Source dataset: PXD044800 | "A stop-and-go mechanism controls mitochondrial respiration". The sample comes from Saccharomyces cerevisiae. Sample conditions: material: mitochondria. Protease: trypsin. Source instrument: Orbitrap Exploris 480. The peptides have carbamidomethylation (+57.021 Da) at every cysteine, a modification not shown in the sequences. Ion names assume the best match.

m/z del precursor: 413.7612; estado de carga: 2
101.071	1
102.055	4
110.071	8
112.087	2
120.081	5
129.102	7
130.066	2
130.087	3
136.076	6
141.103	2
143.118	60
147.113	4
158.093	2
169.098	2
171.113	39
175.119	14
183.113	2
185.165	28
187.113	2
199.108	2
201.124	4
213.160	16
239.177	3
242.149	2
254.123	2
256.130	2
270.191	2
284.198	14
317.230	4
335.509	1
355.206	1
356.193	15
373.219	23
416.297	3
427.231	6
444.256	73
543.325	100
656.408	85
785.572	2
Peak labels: 543.325 -> y5+ | 656.408 -> y6+ | 444.256 -> y4+ | 143.118 -> a2+ | 171.113 -> b2+ | 185.165 -> internal-VI-CO | 373.219 -> y3+ | 213.160 -> internal-VI | 356.193 -> y3-NH3+ | 284.198 -> b3+ | 175.119 -> y1+ | 427.231 -> y4-NH3+ | 169.098 -> internal-AP | 199.108 -> internal-PT | 112.087 -> R-NH3 immonium | 158.093 -> y1-NH3+ | 141.103 -> internal-AP-CO | 355.206 -> y3-H2O+
Proposed sequence: AVIVAPTR, probability 99%
Mods: none | Calculated mass: 825.5072 Da | Share of listed intensity explained: 88% | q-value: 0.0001 | From protein: ATP-dependent RNA helicase MSS116, mitochondrial (MSS116, P15424) | Location: 183-190 | Protein's organism: Saccharomyces cerevisiae | Measured neutral mass: 825.508 Da